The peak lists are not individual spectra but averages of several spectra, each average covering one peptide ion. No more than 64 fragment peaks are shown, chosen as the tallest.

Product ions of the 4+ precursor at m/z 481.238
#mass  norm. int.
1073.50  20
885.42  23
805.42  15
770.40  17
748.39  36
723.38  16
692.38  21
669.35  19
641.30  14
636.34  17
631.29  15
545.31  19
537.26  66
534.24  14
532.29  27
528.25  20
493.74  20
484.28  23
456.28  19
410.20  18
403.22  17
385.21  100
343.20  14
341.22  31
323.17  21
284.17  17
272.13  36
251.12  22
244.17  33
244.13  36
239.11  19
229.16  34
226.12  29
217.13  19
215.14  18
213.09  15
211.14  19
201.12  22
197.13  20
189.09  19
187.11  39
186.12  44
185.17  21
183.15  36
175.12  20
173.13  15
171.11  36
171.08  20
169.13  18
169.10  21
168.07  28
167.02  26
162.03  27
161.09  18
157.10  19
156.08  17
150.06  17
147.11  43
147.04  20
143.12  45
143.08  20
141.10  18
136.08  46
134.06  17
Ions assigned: y1 +K (147.11), y2 +H (284.17), y4 +FT (532.29), y5 +H (669.35), y6 +T (770.40), y7 +D (885.42), y8^2 +T (493.74), y9 +S (1073.50), y9^2 (537.26), b2 +LG (171.11), b4 +VD (385.21), b5 +V (484.28), y9-18^2 (528.25), a2 (143.12), a5 (456.28), internal-GVD (272.13), immonium Y (136.08)
Top hit: LGVDVY[+31.9898]AVSTDTHFTHK
Reliability: high
Close rivals: nothing close
Matched intensity: 36%
Bond coverage: 11 of 16
Protein: Alkyl hydroperoxide reductase C (ahpC, P0AE08)
Residues: 64-80
Order not fixed by the main ion series: L1-G2, V3-D4, Y6-V8, F14-T15

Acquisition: Species: Escherichia coli. Fragmentation = HCD.